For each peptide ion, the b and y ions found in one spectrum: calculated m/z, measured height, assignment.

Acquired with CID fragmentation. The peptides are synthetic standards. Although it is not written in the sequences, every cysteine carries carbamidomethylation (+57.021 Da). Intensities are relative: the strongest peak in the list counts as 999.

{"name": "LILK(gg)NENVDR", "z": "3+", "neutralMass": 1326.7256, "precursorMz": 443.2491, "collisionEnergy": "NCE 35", "ms2": [[551.286, 999, "y8²⁺"], [227.175, 100, "b2"], [494.744, 80, "y7²⁺"], [607.828, 50, "y9²⁺"], [503.257, 40, "y4"], [389.214, 30, "y3"], [290.146, 20, "y2"], [340.259, 20, "b3"], [373.675, 20, "y6²⁺"], [413.245, 20, "b6²⁺"], [582.397, 20, "b4"], [470.267, 10, "b7²⁺"], [746.343, 10, "y6"]]}

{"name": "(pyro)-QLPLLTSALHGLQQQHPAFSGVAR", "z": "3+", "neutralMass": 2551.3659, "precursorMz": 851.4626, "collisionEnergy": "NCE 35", "ms2": [[1003.022, 999, "y19²⁺"], [804.436, 989, "y8"], [816.921, 709, "y15²⁺"], [952.498, 679, "y18²⁺"], [748.392, 509, "y14²⁺"], [1059.564, 260, "y20²⁺"], [873.463, 230, "y16²⁺"], [908.982, 230, "y17²⁺"], [707.383, 220, "y7"], [941.495, 200, "y9"], [435.260, 180, "b4"], [649.392, 180, "b6"], [322.176, 170, "b3"], [874.976, 150, "b16²⁺"], [548.344, 110, "b5"], [806.446, 110, "b15²⁺"], [1057.604, 100, "b10"], [636.346, 90, "y6"], [1069.554, 60, "y10"], [1611.885, 60, "b15"], [719.881, 50, "y13²⁺"], [1227.710, 50, "b12"], [1355.768, 50, "b13"], [402.246, 40, "y4"], [489.278, 40, "y5"], [663.339, 40, "y12²⁺"], [807.461, 40, "b8"], [1116.106, 40, "y21²⁺"], [1189.634, 40, "b23²⁺"], [1197.612, 40, "y11"], [471.251, 30, "y9²⁺"], [959.021, 30, "b18²⁺"], [1114.625, 30, "b11"], [1495.776, 30, "y14"], [742.417, 20, "b14²⁺"], [920.545, 20, "b9"], [923.502, 20, "b17²⁺"], [1032.555, 20, "b19²⁺"], [1154.116, 20, "b22²⁺"], [1164.632, 20, "y22²⁺"], [1325.671, 20, "y12"], [1483.827, 20, "b14"], [535.281, 10, "y10²⁺"], [599.310, 10, "y11²⁺"], [678.388, 10, "b13²⁺"], [1104.582, 10, "b21²⁺"]]}

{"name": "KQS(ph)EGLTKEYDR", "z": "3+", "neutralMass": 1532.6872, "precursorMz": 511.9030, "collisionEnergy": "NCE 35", "ms2": [[491.254, 999, "y8²⁺"], [680.295, 939, "b11²⁺"], [582.252, 729, "y4"], [175.119, 679, "y1"], [555.775, 450, "y9²⁺"], [462.743, 420, "y7²⁺"], [406.201, 320, "y6²⁺"], [639.274, 300, "y10²⁺"], [453.209, 280, "y3"], [355.677, 180, "y5²⁺"], [710.347, 170, "y5"], [476.729, 150, "b8²⁺"], [622.782, 150, "b10²⁺"], [541.250, 120, "b9²⁺"], [723.307, 110, "b6"], [257.161, 90, "b2"], [362.157, 80, "b6²⁺"], [290.146, 60, "y2"], [424.159, 60, "b3"], [610.223, 50, "b5"], [703.303, 50, "y11²⁺"], [811.394, 50, "y6"], [824.355, 50, "b7"], [212.583, 40, "b3²⁺"], [277.105, 40, "b4²⁺"], [412.681, 40, "b7²⁺"], [227.108, 20, "y3²⁺"], [305.615, 20, "b5²⁺"], [553.202, 20, "b4"], [952.450, 20, "b8"], [924.479, 10, "y7"]]}

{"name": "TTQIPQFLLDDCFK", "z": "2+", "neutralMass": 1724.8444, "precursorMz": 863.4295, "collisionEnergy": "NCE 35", "ms2": [[1282.614, 999, "y10"], [444.245, 140, "b4"], [762.382, 90, "y12²⁺"], [684.266, 70, "y5"], [797.350, 70, "y6"], [331.161, 60, "b3"], [1395.698, 60, "y11"], [641.810, 50, "y10²⁺"], [910.434, 50, "y7"], [929.509, 40, "b8"], [1042.593, 40, "b9"], [1057.502, 40, "y8"], [569.239, 30, "y4"], [698.352, 30, "y11²⁺"], [816.425, 20, "b7"], [1157.620, 20, "b10"], [454.212, 10, "y3"], [669.357, 10, "b6"]]}

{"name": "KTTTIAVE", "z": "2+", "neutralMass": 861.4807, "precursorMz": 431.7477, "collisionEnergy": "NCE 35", "ms2": [[715.435, 999, "b7"], [616.366, 380, "b6"], [148.060, 370, "y1"], [545.329, 280, "b5"], [247.129, 230, "y2"], [318.166, 170, "y3"], [358.221, 170, "b7²⁺"], [308.687, 30, "b6²⁺"], [230.150, 20, "b2"], [331.198, 20, "b3"], [532.298, 20, "y5"], [633.345, 10, "y6"]]}